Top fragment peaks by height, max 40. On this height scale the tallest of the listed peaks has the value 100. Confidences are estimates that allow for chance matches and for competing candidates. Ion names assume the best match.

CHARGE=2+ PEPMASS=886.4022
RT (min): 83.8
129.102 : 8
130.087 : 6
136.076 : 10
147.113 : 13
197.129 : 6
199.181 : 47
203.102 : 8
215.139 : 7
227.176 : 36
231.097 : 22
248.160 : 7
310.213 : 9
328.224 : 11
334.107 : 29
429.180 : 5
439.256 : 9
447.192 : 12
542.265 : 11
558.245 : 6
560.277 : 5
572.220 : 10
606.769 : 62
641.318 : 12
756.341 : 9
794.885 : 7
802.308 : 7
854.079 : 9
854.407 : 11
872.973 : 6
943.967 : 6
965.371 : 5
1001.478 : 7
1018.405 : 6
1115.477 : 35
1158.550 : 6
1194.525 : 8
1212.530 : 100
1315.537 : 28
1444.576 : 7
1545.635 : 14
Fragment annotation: 147.113 = y1 +K | 248.160 = y2 +T | 641.318 = y5 +TEY | 756.341 = y6 +D | 1115.477 = y9 +PMM | 558.245 = y9++ | 1212.530 = y10 +P | 606.769 = y10++ | 1315.537 = y11 +C | 1444.576 = y12 +E | 1545.635 = y13 +T | 227.176 = b2 +LL | 328.224 = b3 +T | 560.277 = b5 +EC | 129.102 = y1-H2O | 130.087 = y1-NH3 | 1194.525 = y10-H2O | 310.213 = b3-H2O | 439.256 = b4-H2O | 542.265 = b5-H2O | 199.181 = a2 | 197.129 = int. LT-H2O | 203.102 = int. TE-CO | 215.139 = int. LT | 231.097 = int. TE | 334.107 = int. TEC | 447.192 = int. LTEC | 572.220 = int. PPMMD | 136.076 = imm(Y)
Suggested sequence: LLTECPPMMDTEYTK
Confidence: firm, 99%
Modifications: none
Molecular formula: C76H122N16O26S3
Explained intensity: 88%
Cleavages seen: 9 of 14
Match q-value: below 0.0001
Source protein: Exportin-2 (Cse1l, Q9ERK4)
Protein positions: 849-863
Protein's organism: Mus musculus

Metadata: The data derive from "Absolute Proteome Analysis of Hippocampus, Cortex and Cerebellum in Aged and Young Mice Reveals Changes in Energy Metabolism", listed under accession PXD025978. Sample organism: Mus musculus. Conditions of this sample: strain: C57BL/10J; extract: SDS lysate, MED FASP LysC and trypsin digest. Protein cleavage by trypsin. Acquired on Q Exactive HF with HCD.